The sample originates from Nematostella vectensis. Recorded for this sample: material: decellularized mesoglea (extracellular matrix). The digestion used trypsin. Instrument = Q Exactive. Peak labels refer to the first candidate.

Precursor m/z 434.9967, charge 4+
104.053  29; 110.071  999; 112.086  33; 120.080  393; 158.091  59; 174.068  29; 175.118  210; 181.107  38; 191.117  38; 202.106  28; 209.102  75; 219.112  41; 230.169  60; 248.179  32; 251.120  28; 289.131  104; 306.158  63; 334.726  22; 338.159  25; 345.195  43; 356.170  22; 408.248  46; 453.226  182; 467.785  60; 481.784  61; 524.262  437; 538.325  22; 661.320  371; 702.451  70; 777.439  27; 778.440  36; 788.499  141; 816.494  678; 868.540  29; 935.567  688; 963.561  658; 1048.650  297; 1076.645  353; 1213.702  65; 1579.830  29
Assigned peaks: y1 175.118, y2 306.158, y3 453.226, y4 524.262, y5 661.320, b1 345.195, b2 702.451, b3 816.494, b4 963.561, b5 1076.645, b6 1213.702, y1-NH3 158.091, y2-NH3 289.131, a3 788.499, a4 935.567, a5 1048.650, int. HA-CO 181.107, int. AF-CO 191.117, int. HA 209.102, int. AF 219.112, int. HAF 356.170, Imm-M 104.053, Imm-H 110.071, Imm-R-NH3 112.086, Imm-F 120.080, intact tag 230.169
Sequences that fit:
- (+229.16)-DK(+229.16)NFLHAFMR (99%)
PTMs: a TMT 6/10/11-plex tag on the N-terminus and a TMT 6/10/11-plex tag on K2
Formula: C74[13C]8H127N19[15N]2O18S
Monoisotopic mass: 1735.9598 Da
Intensity explained: 93%
Protein match: Alpha-1,4 glucan phosphorylase (NEMVEDRAFT_v1g246875, A7SR65)
Organism: Nematostella vectensis
Measured neutral mass: 1735.958 Da